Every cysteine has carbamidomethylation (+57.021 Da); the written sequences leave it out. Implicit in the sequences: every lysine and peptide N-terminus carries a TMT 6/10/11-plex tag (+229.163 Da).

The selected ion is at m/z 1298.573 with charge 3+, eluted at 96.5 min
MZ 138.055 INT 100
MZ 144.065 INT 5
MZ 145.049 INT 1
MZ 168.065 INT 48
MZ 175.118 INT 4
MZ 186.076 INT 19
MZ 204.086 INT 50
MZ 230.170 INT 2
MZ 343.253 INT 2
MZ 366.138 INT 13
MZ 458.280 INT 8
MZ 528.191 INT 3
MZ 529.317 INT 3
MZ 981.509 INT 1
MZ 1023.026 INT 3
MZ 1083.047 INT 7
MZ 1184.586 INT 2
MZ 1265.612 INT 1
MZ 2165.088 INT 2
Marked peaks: 175.118 y1 +R, 343.253 b1 +L, 458.280 b2 +D, 529.317 b3 +A, 138.055 HexNAc fragment oxonium, 144.065 HexNAc fragment oxonium, 168.065 HexNAc-2H2O oxonium, 186.076 HexNAc-H2O oxonium, 204.086 HexNAc oxonium, 366.138 HexHexNAc oxonium, 528.191 Hex2HexNAc oxonium, 981.509 Y0^2, 1083.047 Y1^2, 1184.586 Y2^2, 1265.612 Y3^2, 2165.088 Y1, 230.170 whole tag
Rank 1: LDAPTNLQFVNETDR plus an N-glycan near 1931 Da; its composition is open, taking the precursor as the M+1 isotope peak 90%

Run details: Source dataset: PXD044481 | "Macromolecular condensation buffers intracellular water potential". Organism: Mus musculus. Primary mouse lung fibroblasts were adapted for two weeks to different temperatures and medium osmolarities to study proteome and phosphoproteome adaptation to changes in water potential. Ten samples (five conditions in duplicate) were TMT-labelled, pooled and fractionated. The protease used was trypsin. The fragmentation method was HCD, and the measurements were made on Q Exactive.